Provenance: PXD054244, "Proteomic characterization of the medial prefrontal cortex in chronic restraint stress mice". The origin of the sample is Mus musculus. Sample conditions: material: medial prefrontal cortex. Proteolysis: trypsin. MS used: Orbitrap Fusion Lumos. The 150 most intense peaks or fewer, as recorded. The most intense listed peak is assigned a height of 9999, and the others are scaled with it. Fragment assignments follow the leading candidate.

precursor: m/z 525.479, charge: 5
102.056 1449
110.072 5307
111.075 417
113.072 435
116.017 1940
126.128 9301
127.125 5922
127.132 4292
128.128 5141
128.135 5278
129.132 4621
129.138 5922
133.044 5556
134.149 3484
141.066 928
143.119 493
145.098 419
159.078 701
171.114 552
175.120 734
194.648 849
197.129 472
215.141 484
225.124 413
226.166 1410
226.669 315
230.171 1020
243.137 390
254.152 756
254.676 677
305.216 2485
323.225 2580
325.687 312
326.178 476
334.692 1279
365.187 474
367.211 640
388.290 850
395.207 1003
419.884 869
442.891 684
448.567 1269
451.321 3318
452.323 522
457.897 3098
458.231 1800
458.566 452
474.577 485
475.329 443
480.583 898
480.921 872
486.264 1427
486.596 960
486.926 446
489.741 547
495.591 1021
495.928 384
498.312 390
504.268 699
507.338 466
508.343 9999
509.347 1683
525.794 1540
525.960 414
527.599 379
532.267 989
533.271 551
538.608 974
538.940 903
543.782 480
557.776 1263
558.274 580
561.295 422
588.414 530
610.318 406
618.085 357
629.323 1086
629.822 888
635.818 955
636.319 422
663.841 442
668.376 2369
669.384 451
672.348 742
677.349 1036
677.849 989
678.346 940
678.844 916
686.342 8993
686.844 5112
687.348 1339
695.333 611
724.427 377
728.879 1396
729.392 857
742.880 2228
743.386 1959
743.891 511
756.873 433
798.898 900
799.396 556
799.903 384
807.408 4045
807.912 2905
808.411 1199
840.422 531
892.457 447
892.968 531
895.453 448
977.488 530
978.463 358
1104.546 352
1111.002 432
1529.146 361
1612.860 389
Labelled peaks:
- 451.321: y1 +K[TMTpro]
- 226.166: y1^2
- 508.343: y2 +G
- 254.676: y2^2
- 668.376: y3 +C[Carbamidomethyl]
- 334.692: y3^2
- 543.782: b7^2
- 629.323: b9^2 +GN
- 419.884: b9^3
- 686.342: b10^2 +N
- 457.897: b10^3
- 742.880: b11^2 +I
- 495.591: b11^3
- 807.408: b12^2 +E
- 538.608: b12^3
- 892.457: b14^2 +LG
- 326.178: y3-17^2
- 561.295: y8-18^2
- 798.898: b12-17^2
- 141.066: internal GT-18
- 143.119: internal LG-28
- 159.078: internal GT
- 171.114: internal LG
- 215.141: internal IE-28
- 225.124: internal IE-18
- 243.137: internal IE
- 102.056: imm(E)
- 110.072: imm(H)
- 133.044: imm(C(cam))
- 305.216: whole tag
- 126.128: tag reporter
- 127.125: tag reporter
- 127.132: tag reporter
- 128.128: tag reporter
- 128.135: tag reporter
- 129.132: tag reporter
- 129.138: tag reporter
- 134.149: tag reporter
- 111.075: imm(H) M+1
- 226.669: y1^2 M+1
- 452.323: y1 M+1
- 458.231: b10^3 M+1
- 458.566: b10^3 M+2
- 495.928: b11^3 M+1
- 509.347: y2 M+1
- 538.940: b12^3 M+1
- 629.822: b9^2 M+1
- 669.384: y3 M+1
- 686.844: b10^2 M+1
- 687.348: b10^2 M+2
- 743.386: b11^2 M+1
- 743.891: b11^2 M+2
- 799.396: b12-17^2 M+1
- 799.903: b12-17^2 M+2
- 807.912: b12^2 M+1
- 808.411: b12^2 M+2
Candidate: [TMTpro]-TGVHHYSGNNIELGTAC[Carbamidomethyl]GK[TMTpro], 99%
Matched intensity: 75%; Cleavages seen: 9 of 18; Source protein: Large ribosomal subunit protein eL30 (Rpl30, P62889)